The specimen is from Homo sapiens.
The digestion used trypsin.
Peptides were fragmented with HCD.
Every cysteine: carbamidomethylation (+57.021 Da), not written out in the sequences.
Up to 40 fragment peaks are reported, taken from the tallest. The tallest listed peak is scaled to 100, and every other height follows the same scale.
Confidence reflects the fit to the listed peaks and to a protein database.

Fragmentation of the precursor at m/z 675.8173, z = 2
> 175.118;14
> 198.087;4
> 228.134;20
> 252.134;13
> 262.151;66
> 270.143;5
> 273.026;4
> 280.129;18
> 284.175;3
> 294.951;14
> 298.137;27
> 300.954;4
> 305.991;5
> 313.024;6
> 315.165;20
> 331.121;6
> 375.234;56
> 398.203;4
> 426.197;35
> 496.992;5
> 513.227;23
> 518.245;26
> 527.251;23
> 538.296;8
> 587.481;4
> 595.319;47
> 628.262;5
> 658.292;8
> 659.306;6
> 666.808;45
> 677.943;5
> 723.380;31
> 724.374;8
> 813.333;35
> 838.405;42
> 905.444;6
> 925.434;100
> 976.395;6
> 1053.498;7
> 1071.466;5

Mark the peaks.
175.118: y1; 228.134: int(VQ); 262.151: y2; 270.143: a3; 280.129: b3-H2O; 298.137: b3; 315.165: int(SVQ); 375.234: y3; 398.203: a4; 426.197: b4; 513.227: b5; 518.245: y9-H2O^2; 527.251: y9^2; 538.296: y4; 595.319: y5; 628.262: b6; 666.808: precursor-H2O^2; 723.380: y6; 813.333: b8; 838.405: y7; 925.434: y8; 976.395: b9; 1053.498: y9; 1071.466: b10-H2O

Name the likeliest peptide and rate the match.
  (pyro)-QSVQSDQGYISR [0.99]

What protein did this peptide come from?
Interleukin-17 receptor A (IL17RA, Q96F46), residues 788 to 799.

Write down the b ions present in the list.
b3, b4, b5, b6, b8 and b9.

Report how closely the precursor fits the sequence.
m/z calculated: 675.8179. Resulting error: -0.8 ppm.